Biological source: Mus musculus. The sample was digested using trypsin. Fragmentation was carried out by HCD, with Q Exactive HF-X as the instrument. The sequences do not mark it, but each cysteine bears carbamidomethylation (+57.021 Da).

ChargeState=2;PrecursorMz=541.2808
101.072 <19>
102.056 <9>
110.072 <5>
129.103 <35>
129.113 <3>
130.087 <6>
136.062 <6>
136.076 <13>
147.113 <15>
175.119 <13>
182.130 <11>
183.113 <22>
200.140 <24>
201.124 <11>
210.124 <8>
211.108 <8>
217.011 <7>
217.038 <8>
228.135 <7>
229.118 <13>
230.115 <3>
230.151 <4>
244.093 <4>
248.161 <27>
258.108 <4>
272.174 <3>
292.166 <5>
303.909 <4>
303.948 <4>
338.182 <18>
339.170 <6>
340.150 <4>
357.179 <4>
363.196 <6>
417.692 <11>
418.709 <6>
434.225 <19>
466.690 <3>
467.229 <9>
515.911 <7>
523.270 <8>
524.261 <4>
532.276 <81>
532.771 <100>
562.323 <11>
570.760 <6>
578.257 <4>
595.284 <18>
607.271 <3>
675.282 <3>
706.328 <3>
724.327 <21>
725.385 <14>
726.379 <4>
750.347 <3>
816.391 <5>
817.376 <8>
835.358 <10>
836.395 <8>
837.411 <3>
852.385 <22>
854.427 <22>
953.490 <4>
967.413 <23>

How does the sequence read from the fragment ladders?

Precursor (2+) at m/z 541.2808: neutral mass 1080.547 Da.

y series, read from the C-terminus, beginning at water plus a proton (19.018):
y1 147.113: +128.095 = K
y ion 434.225: +287.112 = a gap that fits T + W (order open)
y ion 562.323: +128.098 = K
y ion 725.385: +163.062 = Y
y ion 953.490: +228.105 = a gap that fits D + L/I, or E + V, or M + P, or N + N (order open)
From the end of the y ladder to the whole peptide (MH+): 128.06 = Q

From a start of one proton (1.007), the b ions read from the N-terminal end:
b2 244.093: +243.086 = a gap that fits D + Q, or E + N, or G + W (order open)
b3 357.179: +113.086 = L/I

From b 244.093, y 953.490 and the neutral mass: 115.02 = D

So far the sequence reads QDLYK{287.112}K, with masses in place of the unread parts. Read L as L or I.

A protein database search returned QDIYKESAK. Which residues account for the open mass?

287.112 Da is ESA, whose residues add up to 287.112.
Total: 1080.545 Da calculated, 1080.547 Da from the precursor.

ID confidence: 0.99
Ions assigned:
mz,ion
147.113,y1
434.225,y4
562.323,y5
725.385,y6
363.196,y6++
953.490,y8
244.093,b2
357.179,b3
129.103,y1-H2O
130.087,y1-NH3
200.140,y2-H2O
201.124,y2-NH3
339.170,b3-H2O
340.150,b3-NH3
101.072,a1
532.276,parent-H2O++
532.771,parent-NH3++
292.166,int YK
102.056,Imm-E
136.076,Imm-Y
Likely also present: LDQEQEYR, 2+, precursor 540.75. Ions: y1 175.119, b2 229.118, y2 338.182, y3 467.229, y4 595.284, y5 724.327, y6 852.385, y7 967.413